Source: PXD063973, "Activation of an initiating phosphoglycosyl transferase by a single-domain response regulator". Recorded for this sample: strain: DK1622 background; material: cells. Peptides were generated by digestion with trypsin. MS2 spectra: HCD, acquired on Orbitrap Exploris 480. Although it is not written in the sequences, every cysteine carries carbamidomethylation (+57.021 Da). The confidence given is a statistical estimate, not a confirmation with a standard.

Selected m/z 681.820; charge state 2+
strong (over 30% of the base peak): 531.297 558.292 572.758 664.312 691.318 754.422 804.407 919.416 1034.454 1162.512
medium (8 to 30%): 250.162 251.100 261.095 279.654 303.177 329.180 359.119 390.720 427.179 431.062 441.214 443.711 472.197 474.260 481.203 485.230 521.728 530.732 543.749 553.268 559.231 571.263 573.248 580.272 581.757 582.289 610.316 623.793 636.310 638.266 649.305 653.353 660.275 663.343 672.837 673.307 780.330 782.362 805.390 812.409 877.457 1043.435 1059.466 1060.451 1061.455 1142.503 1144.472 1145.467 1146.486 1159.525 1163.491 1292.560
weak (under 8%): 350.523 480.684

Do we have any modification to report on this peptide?
Modifications to report: none.

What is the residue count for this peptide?
12 amino acid residues.

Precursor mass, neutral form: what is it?
First m/z − 1.00728, then × 2: 1361.625 Da.

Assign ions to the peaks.
| m/z | ion |
|---|---|
| 474.26 | y4 |
| 531.30 | y5 |
| 691.32 | y6 |
| 804.41 | y7 |
| 919.42 | y8 |
| 1034.45 | y9 |
| 1162.51 | y10 |
| 581.76 | y10++ |
| 329.18 | b3 |
| 559.23 | b5 |
| 1059.47 | b10 |
| 1145.47 | y10-NH3 |
| 572.76 | y10-H2O++ |
| 573.25 | y10-NH3++ |
| 427.18 | b4-NH3 |
| 673.31 | precursor-NH3++ |
| 359.12 | internal QDD |

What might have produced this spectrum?
SLQDDICGGLER
Probability: 99%
Other contenders: nothing close